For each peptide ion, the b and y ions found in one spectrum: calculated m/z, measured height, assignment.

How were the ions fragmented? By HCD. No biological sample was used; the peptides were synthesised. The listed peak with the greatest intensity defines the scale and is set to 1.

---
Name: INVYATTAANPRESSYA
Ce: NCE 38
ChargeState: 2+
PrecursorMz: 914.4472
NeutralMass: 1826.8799
moz: [228.134,253.118,327.203,561.303,712.326,809.379,923.422,994.459,1065.496,1166.544,1267.591,1338.628,1501.692,1600.760]
ab: [1.00,0.02,0.22,0.01,0.02,0.21,0.10,0.16,0.14,0.13,0.20,0.17,0.13,0.02]
ion: ["b2","y2","b3","b5","y6","y7","y8","y9","y10","y11","y12","y13","y14","y15"]

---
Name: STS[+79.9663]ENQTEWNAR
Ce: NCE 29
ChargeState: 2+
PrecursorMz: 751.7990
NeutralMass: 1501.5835
moz: [175.119,189.087,246.156,360.199,546.278,675.321,776.369,904.427,1018.470,1147.513,1314.511]
ab: [0.16,0.08,0.16,0.42,0.80,0.53,1.00,0.63,0.55,0.19,0.15]
ion: ["y1","b2","y2","y3","y4","y5","y6","y7","y8","y9","y10"]

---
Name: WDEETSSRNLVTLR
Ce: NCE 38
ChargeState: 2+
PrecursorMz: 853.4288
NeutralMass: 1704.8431
moz: [175.119,288.203,302.114,389.251,431.156,436.277,479.793,488.319,523.309,560.199,573.833,601.403,609.773,638.354,702.876,715.446,760.389,991.412,1105.454,1218.539,1317.607,1418.655,1531.739]
ab: [0.71,0.08,0.15,0.18,0.07,0.02,0.02,0.09,0.04,0.04,0.24,0.09,0.02,0.17,1.00,0.16,0.07,0.05,0.06,0.05,0.05,0.02,0.02]
ion: ["y1","y2","b2","y3","b3","y7^2","y8^2","y4","y9^2","b4","y10^2","y5","b10^2","y11^2","y12^2","y6","y13^2","b8","b9","b10","b11","b12","b13"]

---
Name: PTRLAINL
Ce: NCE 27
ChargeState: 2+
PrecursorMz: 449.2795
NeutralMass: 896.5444
moz: [132.102,246.145,270.169,326.711,383.732,539.330,652.414,766.457,800.499]
ab: [0.95,0.39,0.16,0.24,0.50,0.44,1.00,0.65,0.15]
ion: ["y1","y2","b5^2","b6^2","b7^2","b5","b6","b7","y7"]

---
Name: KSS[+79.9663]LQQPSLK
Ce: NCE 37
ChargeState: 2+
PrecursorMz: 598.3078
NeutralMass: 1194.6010
moz: [147.113,216.134,260.197,312.641,347.229,376.671,383.133,444.282,572.340,624.275,700.399,752.334,813.483,936.419,1067.513]
ab: [0.38,0.16,0.23,0.02,0.15,0.02,0.01,1.00,0.10,0.10,0.12,0.14,0.23,0.02,0.02]
ion: ["y1","b2","y2","b5^2","y3","b6^2","b3","y4","y5","b5","y6","b6","y7","b8","y9"]

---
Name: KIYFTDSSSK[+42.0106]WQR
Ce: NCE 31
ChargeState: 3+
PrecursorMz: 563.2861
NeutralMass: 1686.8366
moz: [175.119,303.178,330.185,373.701,405.250,417.217,489.257,552.318,653.366,659.362,746.394,768.393,833.426,855.425,920.458,942.457,1035.485,1199.594]
ab: [0.34,0.33,0.12,0.03,0.11,0.03,1.00,0.19,0.08,0.49,0.61,0.36,0.27,0.12,0.13,0.04,0.10,0.04]
ion: ["y1","y2","y4^2","y5^2","b3","y6^2","y3","b4","b5","y4","y5","b6","y6","b7","y7","b8","y8","b10"]

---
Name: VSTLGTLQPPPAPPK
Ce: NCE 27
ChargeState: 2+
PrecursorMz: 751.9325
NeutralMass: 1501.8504
moz: [147.113,244.166,288.155,341.218,401.239,458.261,509.308,559.309,606.361,608.358,672.393,703.414,800.451,831.472,944.556,1045.604,1102.625,1162.647,1215.710]
ab: [0.01,0.02,0.05,0.34,0.03,0.02,0.03,0.02,0.09,0.02,0.04,1.00,0.13,0.16,0.09,0.08,0.25,0.05,0.03]
ion: ["y1","y2","b3","y3","b4","b5","y5","b6","y6","y12^2","b7","y7","b8","y8","y9","y10","y11","b12","y12"]

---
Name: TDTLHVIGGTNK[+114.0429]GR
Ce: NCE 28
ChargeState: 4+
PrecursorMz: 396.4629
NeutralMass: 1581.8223
moz: [175.119,217.082,232.140,237.643,284.640,294.664,318.130,345.188,373.699,384.879,402.210,456.257,474.278,494.599,568.273,576.815,588.321,667.341,689.369,746.390,780.425,803.412,894.468,916.496]
ab: [0.16,0.34,1.00,0.07,0.05,0.06,0.06,0.11,0.10,0.05,0.04,0.05,0.38,0.06,0.10,0.06,0.27,0.11,0.15,0.12,0.05,0.21,0.09,0.08]
ion: ["y1","b2","y2","y3^2","b5^2","y4^2","b3","y5^2","y6^2","y10^3","y7^2","y12^3","y3","y13^3","b5","y10^2","y4","b6","y5","y6","b7","y7","b9","y8"]

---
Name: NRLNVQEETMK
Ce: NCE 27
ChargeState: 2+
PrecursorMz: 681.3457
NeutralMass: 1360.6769
moz: [147.113,271.151,278.153,379.201,427.728,492.249,498.278,508.244,542.773,597.347,637.286,725.405,765.345,854.448,864.413,978.456,983.490,1084.538,1091.540,1215.579]
ab: [0.73,0.18,0.61,0.63,0.17,0.19,0.14,0.31,0.34,0.32,0.25,0.50,0.15,0.60,0.09,0.10,0.76,0.83,0.24,1.00]
ion: ["y1","b2","y2","y3","b7^2","b8^2","b4","y4","b9^2","b5","y5","b6","y6","b7","y7","y8","b8","b9","y9","b10"]